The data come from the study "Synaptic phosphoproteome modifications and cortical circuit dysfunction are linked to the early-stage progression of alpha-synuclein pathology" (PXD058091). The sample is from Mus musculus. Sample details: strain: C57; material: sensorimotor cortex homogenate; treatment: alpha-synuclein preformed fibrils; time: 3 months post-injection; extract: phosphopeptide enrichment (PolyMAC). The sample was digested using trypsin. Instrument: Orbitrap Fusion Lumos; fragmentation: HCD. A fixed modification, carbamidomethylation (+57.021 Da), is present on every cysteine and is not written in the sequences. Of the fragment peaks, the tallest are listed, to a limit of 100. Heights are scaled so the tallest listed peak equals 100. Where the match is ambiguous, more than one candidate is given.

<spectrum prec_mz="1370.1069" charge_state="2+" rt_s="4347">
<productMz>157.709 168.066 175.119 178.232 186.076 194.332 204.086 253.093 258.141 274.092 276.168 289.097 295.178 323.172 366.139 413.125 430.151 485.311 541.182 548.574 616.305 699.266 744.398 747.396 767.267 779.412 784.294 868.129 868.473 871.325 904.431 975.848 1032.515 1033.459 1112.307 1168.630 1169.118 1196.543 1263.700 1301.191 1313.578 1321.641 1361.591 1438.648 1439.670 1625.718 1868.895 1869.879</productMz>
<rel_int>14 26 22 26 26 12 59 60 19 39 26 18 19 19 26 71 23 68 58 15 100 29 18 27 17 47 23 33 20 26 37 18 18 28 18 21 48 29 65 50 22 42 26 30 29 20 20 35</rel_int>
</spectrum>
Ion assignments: 175.119 y1, 253.093 b2, 276.168 y2, 413.125 b3, 541.182 b4, 616.305 y5, 744.398 y6, 767.267 b6-NH3, 784.294 b6, 871.325 b7, 904.431 y7, 1033.459 y8, 1196.543 y9, 1361.591 precursor-NH3²⁺, 1438.648 y11, 1868.895 y15
Plausible peptides:
  DHCQWGSPFSVIEYECKPNETR | almost certain, 99%
Modifications: only the fixed ones; Formula: C118H171N33O39S2; Calculated monoisotopic mass: 2738.1853 Da; Share of listed intensity explained: 38%; Protein's organism: Mus musculus